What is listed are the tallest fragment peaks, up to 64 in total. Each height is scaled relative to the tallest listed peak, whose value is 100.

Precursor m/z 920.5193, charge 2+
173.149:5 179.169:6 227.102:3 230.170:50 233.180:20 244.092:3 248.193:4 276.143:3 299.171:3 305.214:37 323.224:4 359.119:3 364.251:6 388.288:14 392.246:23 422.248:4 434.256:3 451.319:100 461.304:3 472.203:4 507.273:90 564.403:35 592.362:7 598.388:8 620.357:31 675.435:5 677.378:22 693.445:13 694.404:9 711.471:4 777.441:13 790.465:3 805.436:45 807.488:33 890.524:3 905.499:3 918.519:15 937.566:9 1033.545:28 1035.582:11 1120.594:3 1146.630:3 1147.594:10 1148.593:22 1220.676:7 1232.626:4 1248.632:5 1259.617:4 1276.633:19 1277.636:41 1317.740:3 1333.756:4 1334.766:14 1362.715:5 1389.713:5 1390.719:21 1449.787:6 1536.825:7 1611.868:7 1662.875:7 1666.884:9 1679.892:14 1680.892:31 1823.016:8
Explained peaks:
| m/z | ion |
|---|---|
| 244.09 | NE internal |
| 299.17 | LGQ internal |
| 305.21 | whole tag |
| 359.12 | DNE internal |
| 364.25 | a1 |
| 392.25 | b1 |
| 451.32 | y1 |
| 472.20 | LDNE internal |
| 507.27 | b2 |
| 564.40 | y2 |
| 592.36 | a3 |
| 620.36 | b3 |
| 675.44 | y3-H2O |
| 677.38 | b4 |
| 693.45 | y3 |
| 777.44 | a5 |
| 790.47 | y4-NH3 |
| 805.44 | b5 |
| 807.49 | y4 |
| 890.52 | a6 |
| 918.52 | b6 |
| 1033.55 | b7 |
| 1146.63 | y7-NH3 |
| 1147.59 | b8 |
| 1220.68 | y8 |
| 1248.63 | a9 |
| 1276.63 | b9 |
| 1333.76 | y9 |
| 1389.71 | b10 |
Suggested sequence: (+304.21)-SDLGQLDNEIK(+304.21)
Reliability: 99%
Next best: none found
Modified residues: a TMTpro tag on the N-terminus and a TMTpro tag on K11
Elemental formula: C67[13C]14H136N16[15N]4O27
Explained intensity: 61%
Bonds covered: 10 of 10
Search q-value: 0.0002
Protein: Microtubule-actin cross-linking factor 1, isoforms 1/2/3/4 (Macf1, Q9QXZ0)
Protein's organism: Mus musculus
Observed mass: 1839.024 Da

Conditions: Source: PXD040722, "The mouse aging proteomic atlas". Origin (species): Mus musculus. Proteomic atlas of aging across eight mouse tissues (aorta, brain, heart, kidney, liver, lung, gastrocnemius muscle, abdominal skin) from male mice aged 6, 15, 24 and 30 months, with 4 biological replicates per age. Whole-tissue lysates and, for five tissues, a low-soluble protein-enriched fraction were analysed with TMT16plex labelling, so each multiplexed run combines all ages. Recorded for this sample: strain: C57BL/6J; genotype: wild type; mixed in run: ages 6, 15, 24 and 30 months. The digest was prepared with trypsin. For these measurements the instrument was Orbitrap Fusion Lumos.